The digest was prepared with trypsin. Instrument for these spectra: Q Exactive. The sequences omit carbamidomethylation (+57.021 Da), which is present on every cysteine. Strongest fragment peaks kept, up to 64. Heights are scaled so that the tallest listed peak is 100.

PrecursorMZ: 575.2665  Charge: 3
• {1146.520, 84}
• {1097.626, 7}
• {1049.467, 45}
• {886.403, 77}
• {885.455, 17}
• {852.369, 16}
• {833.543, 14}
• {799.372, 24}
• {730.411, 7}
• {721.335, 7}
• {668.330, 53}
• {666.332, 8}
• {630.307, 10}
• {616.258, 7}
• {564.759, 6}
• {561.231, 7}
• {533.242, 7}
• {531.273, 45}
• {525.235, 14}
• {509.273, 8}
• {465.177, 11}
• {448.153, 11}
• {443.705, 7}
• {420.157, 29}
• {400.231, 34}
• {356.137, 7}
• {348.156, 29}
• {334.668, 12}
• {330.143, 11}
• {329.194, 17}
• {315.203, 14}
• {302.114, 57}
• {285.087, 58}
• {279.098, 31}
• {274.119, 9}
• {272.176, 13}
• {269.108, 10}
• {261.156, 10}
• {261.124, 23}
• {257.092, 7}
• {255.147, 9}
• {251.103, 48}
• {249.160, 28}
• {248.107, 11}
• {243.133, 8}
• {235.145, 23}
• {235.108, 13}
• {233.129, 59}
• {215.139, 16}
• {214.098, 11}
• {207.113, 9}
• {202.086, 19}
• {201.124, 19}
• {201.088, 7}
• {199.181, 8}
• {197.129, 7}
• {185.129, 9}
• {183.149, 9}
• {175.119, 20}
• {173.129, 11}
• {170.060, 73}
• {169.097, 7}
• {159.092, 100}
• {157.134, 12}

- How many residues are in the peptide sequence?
  The peptide is 14 residues long.

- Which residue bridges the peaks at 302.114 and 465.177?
  The step is 163.063; tyrosine (Y) has residue mass 163.063 and matches it.

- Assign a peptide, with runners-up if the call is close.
  WDYLPYSMHMAGPR [near certain, 99%]

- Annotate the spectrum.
  immonium W at 159.092; y1 at 175.119; internal-PY-28 at 233.129; internal-YS at 251.103; y2-17 at 255.147; internal-PY at 261.124; internal-MH at 269.108; a2 at 274.119; internal-DY at 279.098; b2 at 302.114; y3 at 329.194; internal-PYS-18 at 330.143; y6^2 at 334.668; internal-PYS at 348.156; internal-SMH at 356.137; y4 at 400.231; y8^2 at 443.705; b3 at 465.177; y9^2 at 525.235; y5 at 531.273; y10-18^2 at 564.759; internal-PYSMH at 616.258; y11^2 at 630.307; y6 at 668.330; y7 at 799.372; y8 at 886.403; y9 at 1049.467; y10 at 1146.520